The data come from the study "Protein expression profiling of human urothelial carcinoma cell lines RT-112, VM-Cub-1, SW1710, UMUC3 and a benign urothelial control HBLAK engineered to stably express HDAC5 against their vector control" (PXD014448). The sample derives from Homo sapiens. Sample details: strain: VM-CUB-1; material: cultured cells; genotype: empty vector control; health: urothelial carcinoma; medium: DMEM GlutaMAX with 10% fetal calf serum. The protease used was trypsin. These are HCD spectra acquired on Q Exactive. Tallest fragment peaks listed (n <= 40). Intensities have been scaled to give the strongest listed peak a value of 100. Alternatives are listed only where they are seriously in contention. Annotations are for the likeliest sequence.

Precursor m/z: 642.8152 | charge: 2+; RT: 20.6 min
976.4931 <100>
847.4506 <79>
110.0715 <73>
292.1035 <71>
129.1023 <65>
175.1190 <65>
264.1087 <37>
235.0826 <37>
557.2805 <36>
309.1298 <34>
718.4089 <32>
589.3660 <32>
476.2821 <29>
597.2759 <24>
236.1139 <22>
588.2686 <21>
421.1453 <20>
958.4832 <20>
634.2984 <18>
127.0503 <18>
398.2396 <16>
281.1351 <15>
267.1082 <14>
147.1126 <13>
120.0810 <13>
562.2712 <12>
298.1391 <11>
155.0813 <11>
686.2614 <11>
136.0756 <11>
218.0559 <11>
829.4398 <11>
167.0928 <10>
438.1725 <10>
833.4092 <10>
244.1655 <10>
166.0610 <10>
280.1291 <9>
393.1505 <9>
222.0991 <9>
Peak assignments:
m/z 976.4931: y8+
m/z 847.4506: y7+
m/z 110.0715: H immonium
m/z 292.1035: b2-NH3+
m/z 175.1190: y1+
m/z 557.2805: y9++
m/z 309.1298: b2+
m/z 718.4089: y6+
m/z 589.3660: y5+
m/z 476.2821: y4+
m/z 421.1453: b3-NH3+
m/z 958.4832: y8-H2O+
m/z 634.2984: prec-NH3++
m/z 281.1351: a2+
m/z 267.1082: internal HE
m/z 829.4398: y7-H2O+
m/z 438.1725: b3+
Likeliest peptide: [Carbamidomethyl]-NHEEEISTLR (more likely than not) or NH[Carbamidomethyl]EEEISTLR (less likely)
Same sequence; the site is what is uncertain.
Protein match: Keratin, type I cytoskeletal 19 (KRT19, P08727) | Position in protein: 217-226